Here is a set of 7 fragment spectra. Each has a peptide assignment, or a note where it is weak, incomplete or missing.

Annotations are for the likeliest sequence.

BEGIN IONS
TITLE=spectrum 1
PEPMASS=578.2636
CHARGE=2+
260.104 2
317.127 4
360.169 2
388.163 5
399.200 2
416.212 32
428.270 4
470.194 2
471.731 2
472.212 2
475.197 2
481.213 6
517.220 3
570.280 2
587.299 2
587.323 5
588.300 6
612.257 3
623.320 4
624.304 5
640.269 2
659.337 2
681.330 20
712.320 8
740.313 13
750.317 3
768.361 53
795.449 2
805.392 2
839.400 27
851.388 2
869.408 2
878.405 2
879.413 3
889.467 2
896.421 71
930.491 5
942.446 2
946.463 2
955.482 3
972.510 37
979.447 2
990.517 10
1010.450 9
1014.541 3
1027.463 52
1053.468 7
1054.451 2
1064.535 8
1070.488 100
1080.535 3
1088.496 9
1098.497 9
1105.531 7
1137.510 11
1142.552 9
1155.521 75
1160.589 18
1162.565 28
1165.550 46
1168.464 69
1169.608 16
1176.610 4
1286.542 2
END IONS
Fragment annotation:
416.21 → y4
624.30 → y6
681.33 → y7
768.36 → y8
839.40 → y9
896.42 → y10
1027.46 → y11
1098.50 → y12
260.10 → b3
317.13 → b4
388.16 → b5
475.20 → b6
740.31 → b9
878.41 → y10-H2O
360.17 → a5
712.32 → a9
1155.52 → precursor
Best match: GAMGASGAHPGDK
Est. probability: 0.99
Close rivals: n/a
Cleavages seen: 8 of 12
Observed mass: 1154.513 Da
Residues whose order the peaks leave open: A8-H9, P10-K13

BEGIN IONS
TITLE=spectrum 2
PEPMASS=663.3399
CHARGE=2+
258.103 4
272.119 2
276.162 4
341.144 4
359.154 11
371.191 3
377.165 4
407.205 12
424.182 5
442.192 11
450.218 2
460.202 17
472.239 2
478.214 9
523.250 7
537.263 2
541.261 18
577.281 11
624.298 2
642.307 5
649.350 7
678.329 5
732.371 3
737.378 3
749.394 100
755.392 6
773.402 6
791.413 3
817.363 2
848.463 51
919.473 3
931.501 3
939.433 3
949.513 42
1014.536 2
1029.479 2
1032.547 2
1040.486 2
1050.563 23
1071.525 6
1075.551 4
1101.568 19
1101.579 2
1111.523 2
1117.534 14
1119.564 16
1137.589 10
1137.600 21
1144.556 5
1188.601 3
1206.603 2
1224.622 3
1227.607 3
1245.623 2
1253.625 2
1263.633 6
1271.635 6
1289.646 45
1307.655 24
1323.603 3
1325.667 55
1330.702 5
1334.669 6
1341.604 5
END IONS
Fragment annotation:
478.21 → y4
577.28 → y5
1224.62 → y10
749.39 → b6
848.46 → b7
460.20 → y4-H2O
1206.60 → y10-H2O
732.37 → b6-NH3
1325.67 → precursor
Best match: TMFQKIVDESK
Est. probability: 0.70
Close rivals: n/a
Observed mass: 1324.665 Da

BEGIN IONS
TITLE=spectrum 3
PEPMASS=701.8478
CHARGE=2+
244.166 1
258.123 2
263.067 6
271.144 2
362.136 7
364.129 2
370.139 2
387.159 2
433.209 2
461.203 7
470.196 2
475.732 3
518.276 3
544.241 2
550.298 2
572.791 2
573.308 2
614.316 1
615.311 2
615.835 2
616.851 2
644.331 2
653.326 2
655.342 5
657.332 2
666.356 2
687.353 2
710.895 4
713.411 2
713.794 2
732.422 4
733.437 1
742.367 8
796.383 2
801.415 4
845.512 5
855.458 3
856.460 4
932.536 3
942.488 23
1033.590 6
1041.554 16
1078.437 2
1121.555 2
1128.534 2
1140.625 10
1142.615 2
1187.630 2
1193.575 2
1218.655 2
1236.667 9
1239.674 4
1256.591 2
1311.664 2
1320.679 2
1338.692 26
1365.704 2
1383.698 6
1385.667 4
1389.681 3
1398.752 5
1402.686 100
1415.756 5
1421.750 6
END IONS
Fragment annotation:
518.28 → y4
655.34 → y5
742.37 → y6
855.46 → y7
942.49 → y8
1041.55 → y9
1140.63 → y10
644.33 → y11²⁺
263.07 → b2
362.14 → b3
461.20 → b4
1256.59 → b11
433.21 → a4
1402.69 → precursor
Best match: DM[Oxidation]VVSLSHELEK
Est. probability: 0.99
Close rivals: n/a
Cleavages seen: 9 of 11
Observed mass: 1401.681 Da
Residues whose order the peaks leave open: E9-E11

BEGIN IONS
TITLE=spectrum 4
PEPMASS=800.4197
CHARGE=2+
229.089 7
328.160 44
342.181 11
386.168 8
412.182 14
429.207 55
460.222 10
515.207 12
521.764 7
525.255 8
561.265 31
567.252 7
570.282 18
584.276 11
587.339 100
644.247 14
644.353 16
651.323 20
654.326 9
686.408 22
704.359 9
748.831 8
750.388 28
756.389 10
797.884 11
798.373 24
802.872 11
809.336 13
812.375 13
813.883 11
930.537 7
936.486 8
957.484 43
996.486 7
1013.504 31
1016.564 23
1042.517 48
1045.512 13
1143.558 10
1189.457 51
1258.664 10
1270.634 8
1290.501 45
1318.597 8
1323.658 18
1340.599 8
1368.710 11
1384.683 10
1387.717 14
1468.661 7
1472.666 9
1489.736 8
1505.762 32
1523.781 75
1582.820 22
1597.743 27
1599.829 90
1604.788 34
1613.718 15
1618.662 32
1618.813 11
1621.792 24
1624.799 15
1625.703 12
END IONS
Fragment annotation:
587.34 → y5
686.41 → y6
1016.56 → y10
1258.66 → y12
342.18 → b4
584.28 → b6
1013.50 → b11
1368.71 → y13-H2O
567.25 → b6-NH3
996.49 → b11-NH3
1599.83 → precursor
Best match: GGVQNQSGSVVPTEIK
Est. probability: 0.90
Close rivals: n/a
Cleavages seen: 4 of 15
Observed mass: 1598.825 Da
Residues whose order the peaks leave open: G1-Q4, N5-Q6, S7-V10, P12-K16

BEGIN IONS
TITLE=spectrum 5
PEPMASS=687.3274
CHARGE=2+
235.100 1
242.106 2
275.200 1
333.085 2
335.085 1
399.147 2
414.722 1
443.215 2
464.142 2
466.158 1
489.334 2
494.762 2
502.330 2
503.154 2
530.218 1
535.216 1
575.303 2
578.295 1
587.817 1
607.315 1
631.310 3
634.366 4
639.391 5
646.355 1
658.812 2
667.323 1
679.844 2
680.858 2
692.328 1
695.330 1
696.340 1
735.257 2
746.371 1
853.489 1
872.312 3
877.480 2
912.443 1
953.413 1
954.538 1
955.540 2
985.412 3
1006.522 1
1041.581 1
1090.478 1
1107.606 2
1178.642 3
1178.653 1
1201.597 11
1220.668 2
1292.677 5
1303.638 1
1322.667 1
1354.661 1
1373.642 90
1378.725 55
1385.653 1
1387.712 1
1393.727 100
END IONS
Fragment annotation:
502.33 → y4
639.39 → y5
853.49 → y7
954.54 → y8
1041.58 → y9
1201.60 → y10
658.81 → y11²⁺
333.09 → b3
735.26 → b7
872.31 → b8
985.41 → b9
503.15 → b5-H2O
1373.64 → precursor
Best match: GDC[Carbamidomethyl]STDVHLITR
Est. probability: 0.90
Close rivals: n/a
Cleavages seen: 8 of 11
Observed mass: 1372.640 Da
Residues whose order the peaks leave open: D6-V7, I10-R12

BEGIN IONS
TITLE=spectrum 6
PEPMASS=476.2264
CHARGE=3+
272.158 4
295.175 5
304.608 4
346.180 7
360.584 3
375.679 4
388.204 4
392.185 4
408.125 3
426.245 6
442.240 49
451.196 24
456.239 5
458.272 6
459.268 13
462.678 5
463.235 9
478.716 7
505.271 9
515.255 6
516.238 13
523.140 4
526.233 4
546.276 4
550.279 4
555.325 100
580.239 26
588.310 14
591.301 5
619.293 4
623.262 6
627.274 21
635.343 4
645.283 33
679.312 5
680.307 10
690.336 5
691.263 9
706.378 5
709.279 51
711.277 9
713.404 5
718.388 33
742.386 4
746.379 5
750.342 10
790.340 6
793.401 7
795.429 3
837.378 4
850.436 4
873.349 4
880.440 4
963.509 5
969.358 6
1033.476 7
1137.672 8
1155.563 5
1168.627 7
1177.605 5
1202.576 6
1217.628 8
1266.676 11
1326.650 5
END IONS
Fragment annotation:
451.20 → y3
580.24 → y4
709.28 → y5
718.39 → b6
516.24 → y4-CH4SO
645.28 → y5-CH4SO
691.26 → y5-H2O
Best match: IVSDFREEM[Oxidation]ER
Est. probability: 0.90
Close rivals: n/a
Cleavages seen: 3 of 10
Observed mass: 1425.657 Da
Residues whose order the peaks leave open: I1-R6, M9-R11

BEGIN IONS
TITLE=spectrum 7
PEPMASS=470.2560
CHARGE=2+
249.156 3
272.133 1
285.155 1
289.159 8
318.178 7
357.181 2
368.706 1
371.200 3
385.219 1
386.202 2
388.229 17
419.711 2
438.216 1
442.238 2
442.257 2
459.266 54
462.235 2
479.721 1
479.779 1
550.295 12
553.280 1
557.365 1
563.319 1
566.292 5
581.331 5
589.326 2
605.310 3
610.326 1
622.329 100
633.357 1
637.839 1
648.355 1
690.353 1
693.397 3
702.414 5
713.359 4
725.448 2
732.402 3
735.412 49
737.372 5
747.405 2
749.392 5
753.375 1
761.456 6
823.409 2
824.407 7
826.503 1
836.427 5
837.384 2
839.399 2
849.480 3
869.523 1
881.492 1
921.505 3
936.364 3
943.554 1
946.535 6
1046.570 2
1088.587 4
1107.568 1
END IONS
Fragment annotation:
289.16 → y3
388.23 → y4
459.27 → y5
622.33 → y6
735.41 → y7
318.18 → b3
272.13 → y3-NH3
371.20 → y4-NH3
442.24 → y5-NH3
690.35 → b7-H2O
285.16 → int AVGG
Best match: GFLYAVGGR
Est. probability: 0.99
Close rivals: n/a
Cleavages seen: 5 of 8
Observed mass: 938.497 Da
Residues whose order the peaks leave open: G1-F2, G7-R9

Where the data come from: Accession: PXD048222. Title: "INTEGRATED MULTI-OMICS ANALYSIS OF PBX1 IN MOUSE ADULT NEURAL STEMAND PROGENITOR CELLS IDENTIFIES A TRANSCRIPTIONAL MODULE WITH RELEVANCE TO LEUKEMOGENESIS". In terms of species, the sample is from Mus musculus. Proteins lysed in SDS/urea, reduced with TCEP, alkylated with iodoacetamide, digested on S-Trap micro columns with trypsin/Lys-C, desalted on C18 SPE; LC-MS/MS on timsTOF Pro 2; replicate 1 in one batch, replicates 2-3 in a second batch. Digestion was done with trypsin. Instrument of acquisition: timsTOF Pro 2. Fragment peaks have been charge-reduced to 1+ wherever their charge could be determined.